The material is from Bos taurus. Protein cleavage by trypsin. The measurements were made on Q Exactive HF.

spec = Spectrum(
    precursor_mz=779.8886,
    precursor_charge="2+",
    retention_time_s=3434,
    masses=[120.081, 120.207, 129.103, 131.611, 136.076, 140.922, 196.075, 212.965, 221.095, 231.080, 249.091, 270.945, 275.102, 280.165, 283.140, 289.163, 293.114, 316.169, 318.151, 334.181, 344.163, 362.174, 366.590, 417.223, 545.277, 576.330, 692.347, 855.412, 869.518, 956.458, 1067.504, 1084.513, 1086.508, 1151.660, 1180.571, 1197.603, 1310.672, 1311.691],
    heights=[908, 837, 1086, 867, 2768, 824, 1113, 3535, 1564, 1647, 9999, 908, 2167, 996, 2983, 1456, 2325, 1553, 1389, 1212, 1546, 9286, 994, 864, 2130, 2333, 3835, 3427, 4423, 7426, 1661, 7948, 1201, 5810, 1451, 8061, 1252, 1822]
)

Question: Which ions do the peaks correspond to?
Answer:
m/z 120.081: immonium F
m/z 136.076: immonium Y
m/z 221.095: a2
m/z 231.080: b2-H2O
m/z 249.091: b2
m/z 289.163: y2
m/z 334.181: a3
m/z 344.163: b3-H2O
m/z 362.174: b3
m/z 417.223: y3
m/z 545.277: y4
m/z 692.347: y5
m/z 855.412: y6
m/z 956.458: y7
m/z 1067.504: y8-NH3
m/z 1084.513: y8
m/z 1180.571: y9-NH3
m/z 1197.603: y9
m/z 1310.672: y10

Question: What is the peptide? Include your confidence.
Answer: {"M(ox)TILQTYFQQNR": "high, 99%"}

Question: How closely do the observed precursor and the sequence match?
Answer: Calculated m/z: 779.8878; error: +1.1 ppm.

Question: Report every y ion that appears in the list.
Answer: y2, y3, y4, y5, y6, y7, y8, y9 and y10.

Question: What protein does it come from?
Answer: V-type proton ATPase subunit G 1 (ATP6V1G1, P79251), residues 81 to 92.